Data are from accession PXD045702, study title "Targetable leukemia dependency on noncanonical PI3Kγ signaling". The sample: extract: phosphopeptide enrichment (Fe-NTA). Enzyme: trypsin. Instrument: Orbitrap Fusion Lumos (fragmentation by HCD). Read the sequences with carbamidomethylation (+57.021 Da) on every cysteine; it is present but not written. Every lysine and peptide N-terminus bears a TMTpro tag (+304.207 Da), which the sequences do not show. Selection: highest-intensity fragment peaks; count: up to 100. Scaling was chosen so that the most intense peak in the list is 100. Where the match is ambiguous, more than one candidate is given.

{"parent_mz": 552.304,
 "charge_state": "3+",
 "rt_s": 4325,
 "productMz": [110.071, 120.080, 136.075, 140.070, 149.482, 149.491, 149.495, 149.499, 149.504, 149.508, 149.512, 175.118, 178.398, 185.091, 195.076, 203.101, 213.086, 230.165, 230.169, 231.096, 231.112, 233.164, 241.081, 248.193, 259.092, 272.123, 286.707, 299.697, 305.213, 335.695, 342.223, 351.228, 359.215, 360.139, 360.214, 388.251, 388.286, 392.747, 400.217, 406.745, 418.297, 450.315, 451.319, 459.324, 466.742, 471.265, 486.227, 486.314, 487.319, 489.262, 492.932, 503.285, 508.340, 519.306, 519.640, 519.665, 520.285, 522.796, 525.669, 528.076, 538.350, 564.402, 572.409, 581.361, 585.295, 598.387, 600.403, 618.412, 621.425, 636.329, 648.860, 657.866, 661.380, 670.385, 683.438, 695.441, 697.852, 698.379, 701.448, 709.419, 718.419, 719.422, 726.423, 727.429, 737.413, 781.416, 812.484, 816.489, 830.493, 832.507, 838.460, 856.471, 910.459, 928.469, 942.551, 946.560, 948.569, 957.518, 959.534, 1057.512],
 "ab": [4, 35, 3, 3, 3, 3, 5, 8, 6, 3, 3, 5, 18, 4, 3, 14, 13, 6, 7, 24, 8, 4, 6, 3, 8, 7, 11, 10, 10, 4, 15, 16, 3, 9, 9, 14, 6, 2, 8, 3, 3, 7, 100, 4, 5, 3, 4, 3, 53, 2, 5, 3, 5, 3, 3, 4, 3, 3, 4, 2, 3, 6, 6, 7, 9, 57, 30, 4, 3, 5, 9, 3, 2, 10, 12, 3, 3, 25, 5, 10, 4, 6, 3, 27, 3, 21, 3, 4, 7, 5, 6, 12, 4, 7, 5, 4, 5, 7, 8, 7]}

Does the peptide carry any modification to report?
Yes. To report: phosphorylation on T1.

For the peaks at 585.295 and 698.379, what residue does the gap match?
Difference 113.084, in line with leucine or isoleucine (L/I) (residue mass 113.084).

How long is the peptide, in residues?
The peptide is 8 residues long.

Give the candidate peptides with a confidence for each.
T[Phospho]VITEEFK
Conf.: confident
Alternative assignments: none close

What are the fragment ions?
120.080 -> imm. F | 203.101 -> int(TE-CO) | 213.086 -> int(TE-H2O) | 231.096 -> int(TE) | 241.081 -> int(EE-H2O) | 259.092 -> int(EE) | 299.697 -> y2^2 | 305.213 -> intact tag | 360.139 -> int(TEE) | 451.319 -> y1 | 486.227 -> b1 | 487.319 -> b2-H3PO4 | 519.640 -> precursor-H3PO4^3 | 581.361 -> y2-NH3 | 585.295 -> b2 | 598.387 -> y2 | 600.403 -> b3-H3PO4 | 670.385 -> a3 | 698.379 -> b3 | 701.448 -> b4-H3PO4 | 709.419 -> y3-H2O | 727.429 -> y3 | 781.416 -> b4-H2O | 830.493 -> b5-H3PO4 | 838.460 -> y4-H2O | 856.471 -> y4 | 910.459 -> b5-H2O | 928.469 -> b5 | 957.518 -> y5 | 959.534 -> b6-H3PO4 | 1057.512 -> b6

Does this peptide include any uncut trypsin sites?
None.

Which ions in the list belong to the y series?
y1, y2, y3, y4 and y5.